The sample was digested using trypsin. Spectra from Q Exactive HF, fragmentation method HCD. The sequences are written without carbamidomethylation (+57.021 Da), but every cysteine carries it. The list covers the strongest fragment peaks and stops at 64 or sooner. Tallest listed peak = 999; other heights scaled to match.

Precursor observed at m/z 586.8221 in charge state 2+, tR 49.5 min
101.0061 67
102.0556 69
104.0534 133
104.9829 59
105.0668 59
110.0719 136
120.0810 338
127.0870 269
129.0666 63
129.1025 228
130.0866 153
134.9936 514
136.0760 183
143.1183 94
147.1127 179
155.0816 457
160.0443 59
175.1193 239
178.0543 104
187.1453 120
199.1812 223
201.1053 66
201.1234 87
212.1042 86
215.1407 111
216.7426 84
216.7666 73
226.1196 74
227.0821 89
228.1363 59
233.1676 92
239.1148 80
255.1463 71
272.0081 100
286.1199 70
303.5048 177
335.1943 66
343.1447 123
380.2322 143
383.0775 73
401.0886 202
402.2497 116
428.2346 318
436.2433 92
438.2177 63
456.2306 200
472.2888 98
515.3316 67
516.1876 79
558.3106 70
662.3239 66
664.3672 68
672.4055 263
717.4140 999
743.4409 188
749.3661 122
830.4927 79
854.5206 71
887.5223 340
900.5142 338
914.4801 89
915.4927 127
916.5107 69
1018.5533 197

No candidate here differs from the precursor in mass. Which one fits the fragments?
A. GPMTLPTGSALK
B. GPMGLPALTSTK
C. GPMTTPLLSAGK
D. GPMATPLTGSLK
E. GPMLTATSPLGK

Option B: GPMGLPALTSTK.

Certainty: 0.99
Interpreted peaks:
y7	717.4140
b2	155.0816
y9	887.5223
a5	428.2346
a2	127.0870
y1-H2O	129.1025
b5	456.2306
y10	1018.5533
y1	147.1127
y1-NH3	130.0866
immonium M	104.0534
b4	343.1447
y4	436.2433
y8	830.4927
y11^2	558.3106
b3	286.1199
y3	335.1943
b5-H2O	438.2177